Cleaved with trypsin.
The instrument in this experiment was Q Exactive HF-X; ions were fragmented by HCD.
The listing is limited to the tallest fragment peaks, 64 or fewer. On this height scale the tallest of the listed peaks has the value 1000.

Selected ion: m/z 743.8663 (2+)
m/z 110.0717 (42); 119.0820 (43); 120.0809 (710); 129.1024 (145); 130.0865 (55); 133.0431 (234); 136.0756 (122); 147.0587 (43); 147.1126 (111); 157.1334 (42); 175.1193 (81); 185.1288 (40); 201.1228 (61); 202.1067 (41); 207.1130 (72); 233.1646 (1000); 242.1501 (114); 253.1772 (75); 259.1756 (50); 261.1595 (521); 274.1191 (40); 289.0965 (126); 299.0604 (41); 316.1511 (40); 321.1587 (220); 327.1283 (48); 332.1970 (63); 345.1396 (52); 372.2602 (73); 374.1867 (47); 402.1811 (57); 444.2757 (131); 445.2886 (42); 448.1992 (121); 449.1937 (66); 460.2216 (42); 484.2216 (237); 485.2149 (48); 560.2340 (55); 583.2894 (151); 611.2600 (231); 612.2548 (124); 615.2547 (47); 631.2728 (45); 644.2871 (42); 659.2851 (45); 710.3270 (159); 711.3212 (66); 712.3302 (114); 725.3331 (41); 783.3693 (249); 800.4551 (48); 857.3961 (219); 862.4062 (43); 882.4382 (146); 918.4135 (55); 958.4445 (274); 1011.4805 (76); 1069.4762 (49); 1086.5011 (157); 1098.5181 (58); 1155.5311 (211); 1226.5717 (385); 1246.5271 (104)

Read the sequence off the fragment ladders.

Precursor m/z 743.8663 at 2+ works out to 1485.718 Da neutral mass.

For the y series, read from the C-terminus and start from water plus a proton (19.018):
y1 147.1126: +128.0948 = K
y? 321.1587: +174.0461 = possibly S + S
y? 484.2216: +163.0629 = Y
y? 583.2894: +99.0678 = V
y? 712.3302: +129.0408 = E
y? 783.3693: +71.0391 = A
y? 882.4382: +99.0689 = V
y? 1011.4805: +129.0423 = E
y? 1098.5181: +87.0376 = S
y? 1155.5311: +57.0130 = G
y? 1226.5717: +71.0406 = A
Spacing between the final y ion and MH+: 260.15 = maybe F + L/I; order not shown

b ions: N-terminus first, starting mass one proton (1.007):
b2 261.1595: +260.1522 = maybe F + L/I; order not shown
b3 332.1970: +71.0375 = A

These singly charged ions give only part of the sequence: {260.1522}AGSEVAEVY{174.0461}K.

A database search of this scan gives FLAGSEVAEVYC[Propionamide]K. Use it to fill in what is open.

260.1522 = FL (calculated 260.152)
174.0461 = C[Propionamide] (calculated 174.046)
Total: 1485.717 Da calculated, 1485.718 Da from the precursor.

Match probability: 90%
Fragment matches: a2+ = 233.1646 | immonium F = 120.0809 | b2+ = 261.1595 | y11+ = 1226.5717 | y6+ = 783.3693 | y3+ = 484.2216 | y2+ = 321.1587 | y10+ = 1155.5311 | y4+ = 583.2894 | y7+ = 882.4382 | y1-H2O+ = 129.1024 | immonium Y = 136.0756 | int(LAG) = 242.1501 | y5+ = 712.3302 | y1+ = 147.1126 | y8+ = 1011.4805 | b3+ = 332.1970 | y9+ = 1098.5181 | y1-NH3+ = 130.0865 | int(AGSE) = 345.1396 | int(LA-CO) = 157.1334 | int(SEV) = 316.1511 | int(LA) = 185.1288